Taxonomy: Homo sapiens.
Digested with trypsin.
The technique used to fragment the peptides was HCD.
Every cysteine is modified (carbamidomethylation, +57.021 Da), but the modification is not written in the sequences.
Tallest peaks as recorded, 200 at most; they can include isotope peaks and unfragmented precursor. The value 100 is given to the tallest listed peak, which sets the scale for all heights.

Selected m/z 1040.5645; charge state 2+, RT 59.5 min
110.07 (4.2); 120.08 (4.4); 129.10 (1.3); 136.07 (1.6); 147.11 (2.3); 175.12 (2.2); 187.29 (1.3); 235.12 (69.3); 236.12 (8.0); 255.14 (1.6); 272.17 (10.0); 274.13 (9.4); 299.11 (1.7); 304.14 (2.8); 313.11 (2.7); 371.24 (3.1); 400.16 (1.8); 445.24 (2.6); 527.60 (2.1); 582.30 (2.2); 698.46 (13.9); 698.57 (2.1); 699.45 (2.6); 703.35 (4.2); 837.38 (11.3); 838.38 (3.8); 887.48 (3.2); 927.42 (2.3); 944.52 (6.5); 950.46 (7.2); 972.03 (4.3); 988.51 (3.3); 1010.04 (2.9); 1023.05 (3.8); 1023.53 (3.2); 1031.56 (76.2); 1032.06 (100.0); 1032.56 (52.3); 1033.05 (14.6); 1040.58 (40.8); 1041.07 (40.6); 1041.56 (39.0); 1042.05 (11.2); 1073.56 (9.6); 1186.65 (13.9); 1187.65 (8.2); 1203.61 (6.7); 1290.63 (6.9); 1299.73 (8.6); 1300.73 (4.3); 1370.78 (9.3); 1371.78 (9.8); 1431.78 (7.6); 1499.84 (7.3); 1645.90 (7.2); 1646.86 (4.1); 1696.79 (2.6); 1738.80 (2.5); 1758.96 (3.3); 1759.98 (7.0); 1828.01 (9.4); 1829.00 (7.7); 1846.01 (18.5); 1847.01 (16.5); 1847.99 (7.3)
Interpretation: HPSLFQALLEMDLLTVPR [99%]
PTMs: none | Molecular formula: C95H154N24O26S | Mass error: -2.0 ppm | Matched intensity: 65% | Cleavages seen: 14 of 17 | Protein: Protein sel-1 homolog 3 (SEL1L3, Q68CR1) | Protein positions: 507-524 | Taxon: Homo sapiens | Observed mass: 2079.114 Da | Stretches of unproven order: M11-D12, L13-T15
What each peak is: 1032.06 (prec-18^2 M+1) | 1031.56 (prec-18^2) | 235.12 (b2) | 1032.56 (prec-18^2 M+2) | 1846.01 (y16) | 1847.01 (y16 M+1) | 1186.65 (y10) | 698.46 (y6) | 272.17 (y2) | 1371.78 (y12 M+1) | 1073.56 (y9) | 1828.01 (y16-18) | 1370.78 (y12) | 1299.73 (y11) | 1187.65 (y10 M+1) | 236.12 (b2 M+1) | 1829.00 (y16-18 M+1) | 1645.90 (y14) | 1759.98 (y15 M+1) | 944.52 (y8) | 120.08 (immonium F) | 972.03 (y17^2) | 110.07 (immonium H) | 1758.96 (y15) | 371.24 (y3) | 304.14 (b3-18) | 445.24 (int(PSLF)) | 175.12 (y1) | 582.30 (b5) | 255.14 (y2-17)